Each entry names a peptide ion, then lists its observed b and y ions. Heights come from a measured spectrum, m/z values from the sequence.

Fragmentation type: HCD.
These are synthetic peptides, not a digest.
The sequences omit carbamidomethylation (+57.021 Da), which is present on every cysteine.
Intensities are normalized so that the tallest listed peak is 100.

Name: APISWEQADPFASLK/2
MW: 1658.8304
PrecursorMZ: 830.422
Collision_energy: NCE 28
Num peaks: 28
147.113 10 y1+
169.097 53 b2+
260.197 9 y2+
282.181 29 b3+
347.229 22 y3+
369.213 30 b4+
418.266 11 y4+
555.293 11 b5+
565.334 2 y5+
646.320 4 y11++
662.387 100 y6+
684.335 19 b6+
689.836 3 y12++
746.378 2 y13++
777.414 22 y7+
794.904 38 y14++
812.394 13 b7+
848.451 31 y8+
883.431 7 b8+
976.510 33 y9+
998.458 27 b9+
1105.552 48 y10+
1242.579 2 b11+
1291.632 29 y11+
1313.616 2 b12+
1378.664 54 y12+
1400.648 2 b13+
1491.748 12 y13+

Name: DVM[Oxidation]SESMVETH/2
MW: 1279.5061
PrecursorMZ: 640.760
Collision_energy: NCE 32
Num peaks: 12
156.077 100 y1+
215.103 14 b2+
257.124 19 y2+
362.138 14 b3+
386.167 14 y3+
485.235 10 y4+
533.713 4 y9++
616.276 7 y5+
703.308 16 y6+
832.351 6 y7+
919.383 18 y8+
1066.418 7 y9+

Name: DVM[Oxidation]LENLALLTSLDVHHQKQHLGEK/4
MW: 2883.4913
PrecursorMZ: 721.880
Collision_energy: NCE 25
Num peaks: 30
215.103 21 b2+
362.138 31 b3+
475.222 2 b4+
586.308 5 y15+++
604.265 2 b5+
621.329 2 y10++
624.003 10 y16+++
661.697 2 y17+++
670.863 2 y11++
685.376 7 y18+++
711.378 7 y6+
718.308 2 b6+
728.376 14 y12++
761.085 10 y20+++
784.918 14 y13++
804.099 17 y21+++
828.434 38 y14++
831.392 10 b7+
841.794 24 y22+++
870.455 10 b23+++
878.958 100 y15++
890.806 45 y23+++
902.429 12 b8+
935.500 50 y16++
992.042 31 y17++
1015.513 12 b9+
1027.561 33 y18++
1084.103 7 y19++
1141.124 10 y20++
1205.646 5 y21++

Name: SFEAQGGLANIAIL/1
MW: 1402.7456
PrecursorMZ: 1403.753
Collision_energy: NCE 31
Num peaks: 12
235.108 42 b2+
364.150 55 b3+
435.187 68 b4+
563.246 31 b5+
620.267 28 b6+
677.289 47 b7+
790.373 79 b8+
861.410 85 b9+
975.453 50 b10+
1088.537 100 b11+
1159.574 31 b12+
1272.658 9 b13+

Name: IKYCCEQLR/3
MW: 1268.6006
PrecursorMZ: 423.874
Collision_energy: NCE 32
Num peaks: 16
175.119 92 y1+
242.186 20 b2+
288.203 69 y2+
353.171 5 y5++
405.250 10 b3+
416.262 100 y3+
433.186 13 y6++
514.718 5 y7++
545.304 66 y4+
548.252 12 b8++
565.280 7 b4+
578.766 94 y8++
705.335 70 y5+
725.311 2 b5+
865.365 86 y6+
1028.429 68 y7+

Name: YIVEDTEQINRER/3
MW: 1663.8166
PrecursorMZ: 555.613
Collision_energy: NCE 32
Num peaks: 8
175.119 3 y1+
277.155 8 b2+
408.228 3 y6++
523.273 14 y8++
580.786 11 y9++
645.308 23 y10++
694.842 100 y11++
751.384 11 y12++

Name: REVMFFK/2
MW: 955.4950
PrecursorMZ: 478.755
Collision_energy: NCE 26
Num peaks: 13
147.113 55 y1+
258.634 2 b4++
286.151 1 b2+
294.181 37 y2+
332.168 1 b5++
385.219 6 b3+
441.250 7 y3+
516.260 35 b4+
572.290 3 y4+
663.328 100 b5+
671.359 2 y5+
800.401 2 y6+
810.397 80 b6+

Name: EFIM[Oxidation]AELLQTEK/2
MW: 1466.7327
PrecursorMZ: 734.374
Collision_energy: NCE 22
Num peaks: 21
147.113 11 y1+
276.155 12 y2+
277.118 43 b2+
377.203 43 y3+
390.202 18 b3+
505.262 49 y4+
537.238 14 b4+
539.776 44 y9++
596.318 100 y10++
608.275 11 b5+
618.346 42 y5+
669.852 8 y11++
731.430 42 y6+
737.317 10 b6+
850.401 10 b7+
860.472 45 y7+
931.509 67 y8+
963.486 9 b8+
1078.545 55 y9+
1091.544 4 b9+
1191.629 14 y10+

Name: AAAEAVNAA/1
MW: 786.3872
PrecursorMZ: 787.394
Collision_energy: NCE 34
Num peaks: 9
143.081 13 b2+
214.119 30 b3+
275.135 15 y3+
343.161 62 b4+
374.203 6 y4+
414.198 100 b5+
513.267 43 b6+
627.310 21 b7+
698.347 36 b8+

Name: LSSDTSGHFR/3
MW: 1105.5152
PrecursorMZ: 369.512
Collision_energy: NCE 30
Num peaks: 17
175.119 76 y1+
201.123 36 b2+
230.127 11 y3++
258.638 10 y4++
302.154 20 y5++
322.187 34 y2+
352.677 34 y6++
393.175 2 b8++
410.191 25 y7++
453.707 27 y8++
459.246 23 y3+
497.223 15 y9++
516.268 66 y4+
603.300 100 y5+
704.347 66 y6+
819.374 47 y7+
906.406 7 y8+

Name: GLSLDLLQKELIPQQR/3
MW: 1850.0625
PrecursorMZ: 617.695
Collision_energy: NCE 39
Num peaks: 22
171.113 12 b2+
175.119 8 y1+
258.145 7 b3+
264.648 10 y4++
303.178 4 y2+
371.229 1 b4+
431.236 8 y3+
486.256 3 b5+
506.301 2 y8++
528.289 100 y4+
599.340 3 b6+
641.373 15 y5+
712.424 2 b7+
754.457 15 y6+
840.483 3 b8+
840.986 2 y14++
883.500 16 y7+
1011.595 13 y8+
1097.620 6 b10+
1139.653 8 y9+
1210.704 3 b11+
1252.737 3 y10+